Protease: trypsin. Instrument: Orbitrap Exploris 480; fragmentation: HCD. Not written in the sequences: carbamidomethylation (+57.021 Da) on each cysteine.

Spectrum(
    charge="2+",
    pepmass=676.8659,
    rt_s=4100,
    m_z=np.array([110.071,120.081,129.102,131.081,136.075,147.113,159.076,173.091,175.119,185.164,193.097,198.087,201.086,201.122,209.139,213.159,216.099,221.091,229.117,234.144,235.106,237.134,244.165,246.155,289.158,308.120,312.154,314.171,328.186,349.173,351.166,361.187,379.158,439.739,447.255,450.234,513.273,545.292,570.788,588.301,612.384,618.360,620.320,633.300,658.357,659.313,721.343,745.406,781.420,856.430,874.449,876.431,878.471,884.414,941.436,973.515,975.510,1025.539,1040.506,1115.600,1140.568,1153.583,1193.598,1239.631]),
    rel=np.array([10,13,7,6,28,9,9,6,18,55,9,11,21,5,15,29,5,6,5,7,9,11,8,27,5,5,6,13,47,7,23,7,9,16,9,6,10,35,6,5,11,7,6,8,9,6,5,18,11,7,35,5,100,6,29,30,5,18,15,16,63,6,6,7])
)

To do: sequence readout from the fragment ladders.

Precursor (2+) at m/z 676.8659: neutral mass 1351.717 Da.

y series from the C-terminal end, starting value H2O + H+ (19.018):
y1 175.119: +156.101 = R
y(n) 618.360: +443.241 = a gap of unknown composition
y(n) 781.420: +163.060 = Y
y(n) 878.471: +97.051 = P
y(n) 1025.539: +147.068 = F
y(n) 1140.568: +115.029 = D
y(n) 1239.631: +99.063 = V
From: last y ion; to: whole peptide (MH+); difference: 113.09 = L/I

In the b series, reading runs from the N-terminus and begins at a proton (1.007):
b2 213.159: +212.152 = tentatively L/I + V, order unknown
b3 328.186: +115.027 = D

Reading, N- to C-terminus: LVDFPY[gap 443.241]R (unresolved stretches are given as masses). I and L are not distinguished.

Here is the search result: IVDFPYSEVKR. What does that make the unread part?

Gap 443.241 -> SEVK (443.238)
Total: 1351.714 Da calculated, 1351.717 Da from the precursor.

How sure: very high
Peak annotations: 120.081 [imm F] | 136.075 [imm Y] | 175.119 [y1] | 185.164 [a2] | 201.122 [EV-CO internal] | 213.159 [b2] | 229.117 [EV internal] | 328.186 [b3] | 439.739 [y7(2+)] | 513.273 [y8(2+)] | 570.788 [y9(2+)] | 618.360 [y5] | 620.320 [y10(2+)] | 781.420 [y6] | 878.471 [y7] | 1025.539 [y8] | 1140.568 [y9] | 1239.631 [y10]
Apparently also in the isolation window: ASGYVESLPVDSK [z=2] - 147.113 [y1] | 159.076 [b2] | 216.099 [b3] | 234.144 [y2] | 349.173 [y3] | 379.158 [b4] | 545.292 [y5] | 745.406 [y7] | 874.449 [y8] | 973.515 [y9] | 1193.598 [y11]